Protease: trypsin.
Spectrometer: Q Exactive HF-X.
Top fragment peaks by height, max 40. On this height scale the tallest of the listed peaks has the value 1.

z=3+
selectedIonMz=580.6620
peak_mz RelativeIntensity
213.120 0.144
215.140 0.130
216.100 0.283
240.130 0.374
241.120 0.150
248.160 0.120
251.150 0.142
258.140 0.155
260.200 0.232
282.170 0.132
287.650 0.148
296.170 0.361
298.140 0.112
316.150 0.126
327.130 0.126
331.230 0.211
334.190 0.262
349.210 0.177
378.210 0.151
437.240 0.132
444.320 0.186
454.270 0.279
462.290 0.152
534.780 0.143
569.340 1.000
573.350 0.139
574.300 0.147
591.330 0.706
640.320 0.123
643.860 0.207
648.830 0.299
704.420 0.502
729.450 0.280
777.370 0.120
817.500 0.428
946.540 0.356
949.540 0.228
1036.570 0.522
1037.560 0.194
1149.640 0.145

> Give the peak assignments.
260.200 y2 +IK; 331.230 y3 +A; 444.320 y4 +L; 573.350 y5 +E; 729.450 y7 +GV; 949.540 y9 +GY; 1036.570 y10 +S; 1149.640 y11 +L; 643.860 y12^2+ +H; 258.140 b2 +KE; 454.270 b4 +PV; 591.330 b5 +H; 296.170 b5^2+; 704.420 b6 +L; 534.780 b10^2+; 648.830 b12^2+ +VE; 240.130 b2-18; 241.120 b2-17; 437.240 b4-17; 574.300 b5-17; 287.650 b5-17^2+; 640.320 b12-17^2+; 251.150 internal HL; 334.190 internal PVH

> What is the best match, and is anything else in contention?
KEPVHLSGYGVELAIK
ID confidence: high

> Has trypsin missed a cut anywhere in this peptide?
It contains 1, located after K1.